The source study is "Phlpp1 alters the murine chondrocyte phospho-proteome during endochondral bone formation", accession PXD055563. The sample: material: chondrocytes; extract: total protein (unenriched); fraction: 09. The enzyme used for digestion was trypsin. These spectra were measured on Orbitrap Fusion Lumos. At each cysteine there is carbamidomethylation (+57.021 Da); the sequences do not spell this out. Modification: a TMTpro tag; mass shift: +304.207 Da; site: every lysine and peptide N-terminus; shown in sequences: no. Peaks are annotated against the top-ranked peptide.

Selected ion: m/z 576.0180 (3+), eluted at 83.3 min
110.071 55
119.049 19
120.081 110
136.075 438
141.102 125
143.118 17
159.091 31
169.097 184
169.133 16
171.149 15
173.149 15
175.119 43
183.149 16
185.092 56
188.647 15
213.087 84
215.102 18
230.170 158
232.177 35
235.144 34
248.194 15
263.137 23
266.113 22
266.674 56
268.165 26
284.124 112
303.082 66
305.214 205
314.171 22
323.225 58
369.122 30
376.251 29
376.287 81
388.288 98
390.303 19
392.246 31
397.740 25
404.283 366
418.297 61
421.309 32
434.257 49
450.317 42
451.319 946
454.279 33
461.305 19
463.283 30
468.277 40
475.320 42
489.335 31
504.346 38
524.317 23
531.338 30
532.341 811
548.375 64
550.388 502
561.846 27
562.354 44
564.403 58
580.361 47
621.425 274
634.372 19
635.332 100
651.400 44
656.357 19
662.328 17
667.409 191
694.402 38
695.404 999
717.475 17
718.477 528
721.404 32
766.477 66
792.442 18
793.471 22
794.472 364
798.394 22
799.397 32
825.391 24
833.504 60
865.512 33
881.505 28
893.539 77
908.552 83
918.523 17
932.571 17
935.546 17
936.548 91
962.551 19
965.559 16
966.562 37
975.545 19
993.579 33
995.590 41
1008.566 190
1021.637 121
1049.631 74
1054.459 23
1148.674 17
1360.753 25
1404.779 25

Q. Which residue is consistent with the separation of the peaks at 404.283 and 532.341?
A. The residue matching the gap of 128.058 is glutamine (Q), residue mass 128.059.

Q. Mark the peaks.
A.
y1: 451.319
y2: 550.388
y3: 621.425
y4: 718.477
y5: 833.504
y6: 932.571
b1: 404.283
b2: 532.341
b3: 695.404
b4: 794.472
b5: 893.539
b6: 1008.566
a1: 376.287
a2: 504.346
a3: 667.409
a4: 766.477
int. PA-CO: 141.102
int. PA: 169.097
int. DP-CO: 185.092
int. DP: 213.087
int. VD: 215.102
int. YV-CO: 235.144
int. YV: 263.137
int. PAV: 268.165
int. DPA: 284.124
int. VVD: 314.171
immonium Y: 136.075
intact tag: 305.214

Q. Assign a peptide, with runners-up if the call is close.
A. VQYVVDPAVK [0.99]

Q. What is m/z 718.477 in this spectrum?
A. The peak at m/z 718.477 is the ion y4, which here means the last 4 residues (PAVK), charge 1+.

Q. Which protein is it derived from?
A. Anaphase-promoting complex subunit 1 (Anapc1, P53995), residues 236 to 245.

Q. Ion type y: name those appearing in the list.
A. y1, y2, y3, y4, y5 and y6.